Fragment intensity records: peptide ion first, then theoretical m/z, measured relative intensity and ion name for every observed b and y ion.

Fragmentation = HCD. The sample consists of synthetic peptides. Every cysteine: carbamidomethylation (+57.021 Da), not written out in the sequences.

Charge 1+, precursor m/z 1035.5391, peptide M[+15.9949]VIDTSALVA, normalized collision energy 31
247.111/68.99 b2,
360.195/100.00 b3,
475.222/43.99 b4,
576.270/36.01 b5,
663.302/9.00 b6,
734.339/58.98 b7,
847.423/28.00 b8

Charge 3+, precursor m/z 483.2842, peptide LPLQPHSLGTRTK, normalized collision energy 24
147.113/3.64 y1,
211.144/12.73 b2,
343.703/5.46 b6 2+,
381.727/3.64 y7 2+,
387.219/7.28 b7 2+,
452.287/1.82 b4,
498.783/29.11 y9 2+,
562.331/12.73 y5,
562.812/9.09 y10 2+,
619.354/52.75 y11 2+,
667.881/100.00 y12 2+,
675.415/5.46 y6,
686.398/3.64 b6,
762.447/7.28 y7,
996.559/9.09 y9

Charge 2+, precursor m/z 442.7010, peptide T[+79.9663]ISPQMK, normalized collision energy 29
147.113/60.99 y1,
252.136/3.00 y4 2+,
278.153/27.00 y2,
295.105/5.00 b2,
352.194/7.00 y6 2+,
406.212/12.00 y3,
503.265/52.98 y4,
590.297/100.00 y5,
703.381/36.01 y6